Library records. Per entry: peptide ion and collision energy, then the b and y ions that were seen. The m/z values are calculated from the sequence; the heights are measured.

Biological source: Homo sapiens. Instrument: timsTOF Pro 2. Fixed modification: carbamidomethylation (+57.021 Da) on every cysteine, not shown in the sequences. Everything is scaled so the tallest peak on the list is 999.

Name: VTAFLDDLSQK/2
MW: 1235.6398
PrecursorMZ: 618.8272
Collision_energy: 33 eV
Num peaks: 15
272.160 462 b(3)
275.171 321 y(2)
419.229 277 b(4)
475.287 433 y(4)
532.313 402 b(5)
590.314 300 y(5)
647.340 355 b(6)
705.341 574 y(6)
762.367 216 b(7)
818.425 658 y(7)
875.451 308 b(8)
962.483 198 b(9)
965.494 999 y(8)
1036.531 931 y(9)
1137.579 196 y(10)

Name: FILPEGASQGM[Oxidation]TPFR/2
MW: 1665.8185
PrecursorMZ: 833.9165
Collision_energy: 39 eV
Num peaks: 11
261.160 728 b(2)
374.244 777 b(3)
419.240 819 y(3)
520.288 999 y(4)
600.339 888 b(5)
667.323 784 y(5)
724.345 437 y(6)
852.403 694 y(7)
939.435 812 y(8)
1067.494 756 y(10)
1293.589 437 y(12)

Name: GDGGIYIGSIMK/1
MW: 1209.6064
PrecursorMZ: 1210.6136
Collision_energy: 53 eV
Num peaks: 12
400.183 683 b(5)
535.291 180 y(5)
563.246 322 b(6)
648.375 999 y(6)
676.330 619 b(7)
733.352 664 b(8)
811.438 277 y(7)
820.384 374 b(9)
933.468 651 b(10)
981.544 599 y(9)
1038.565 503 y(10)
1064.508 690 b(11)

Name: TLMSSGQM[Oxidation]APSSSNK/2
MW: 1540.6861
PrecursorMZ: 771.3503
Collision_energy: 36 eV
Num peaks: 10
346.180 999 b(3)
433.212 799 b(4)
520.244 659 b(5)
619.305 723 y(6)
690.342 707 y(7)
837.377 794 y(8)
852.359 648 b(8)
923.396 373 b(9)
1022.457 475 y(10)
1327.562 383 y(13)

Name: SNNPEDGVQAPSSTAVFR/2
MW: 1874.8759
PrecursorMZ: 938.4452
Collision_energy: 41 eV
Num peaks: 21
316.125 788 b(3)
322.187 629 y(2)
413.178 226 b(4)
421.256 980 y(3)
492.293 333 y(4)
542.221 625 b(5)
593.341 674 y(5)
657.247 562 b(6)
714.269 363 b(7)
767.405 85 y(7)
813.337 466 b(8)
864.457 796 y(8)
935.495 999 y(9)
941.396 396 b(9)
1012.433 300 b(10)
1063.553 718 y(10)
1162.621 477 y(11)
1196.518 448 b(12)
1219.643 363 y(12)
1334.670 437 y(13)
1560.765 78 y(15)

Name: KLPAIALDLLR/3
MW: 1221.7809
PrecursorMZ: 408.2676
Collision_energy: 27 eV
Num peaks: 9
288.203 343 y(2)
401.287 314 y(3)
410.276 297 b(4)
516.314 953 y(4)
523.360 193 b(5)
594.397 258 b(6)
629.398 999 y(5)
700.435 591 y(6)
813.519 260 y(7)

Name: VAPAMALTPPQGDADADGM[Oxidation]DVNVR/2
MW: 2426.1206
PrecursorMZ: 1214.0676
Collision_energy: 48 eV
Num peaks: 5
470.243 855 b(5)
541.280 740 b(6)
654.364 352 b(7)
755.412 999 b(8)
806.383 661 y(7)